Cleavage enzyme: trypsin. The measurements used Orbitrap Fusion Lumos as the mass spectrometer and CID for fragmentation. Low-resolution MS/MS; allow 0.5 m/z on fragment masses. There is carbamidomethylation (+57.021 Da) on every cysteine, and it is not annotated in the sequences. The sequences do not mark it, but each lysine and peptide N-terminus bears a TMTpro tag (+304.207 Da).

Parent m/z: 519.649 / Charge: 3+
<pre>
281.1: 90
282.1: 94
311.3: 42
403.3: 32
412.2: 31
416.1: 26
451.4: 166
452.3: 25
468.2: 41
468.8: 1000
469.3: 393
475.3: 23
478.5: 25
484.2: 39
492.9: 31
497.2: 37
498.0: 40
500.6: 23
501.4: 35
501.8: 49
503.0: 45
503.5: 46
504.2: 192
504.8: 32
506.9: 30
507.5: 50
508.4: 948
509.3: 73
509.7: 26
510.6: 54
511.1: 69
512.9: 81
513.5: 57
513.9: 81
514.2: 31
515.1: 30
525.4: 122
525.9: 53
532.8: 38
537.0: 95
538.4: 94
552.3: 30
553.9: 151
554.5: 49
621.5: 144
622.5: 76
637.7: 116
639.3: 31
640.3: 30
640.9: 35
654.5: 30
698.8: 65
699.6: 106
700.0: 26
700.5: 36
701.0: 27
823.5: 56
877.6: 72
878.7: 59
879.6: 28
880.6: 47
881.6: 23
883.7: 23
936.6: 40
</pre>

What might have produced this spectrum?
GM[Oxidation]ISNLLGK
How sure: 0.99

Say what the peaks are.
* 468.8 = b6^2 or y6^2
* 508.4 = y2
* 451.4 = y1
* 553.9 = b8^2
* 621.5 = y3
* 823.5 = b5
* 936.6 = b6
* 452.3 = y1 isotope

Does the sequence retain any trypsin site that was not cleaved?
The peptide contains none.

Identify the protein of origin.
Plasminogen activator inhibitor 1 (SERPINE1, P05121), residues 169 to 177.

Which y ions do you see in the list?
y1, y2 and y3.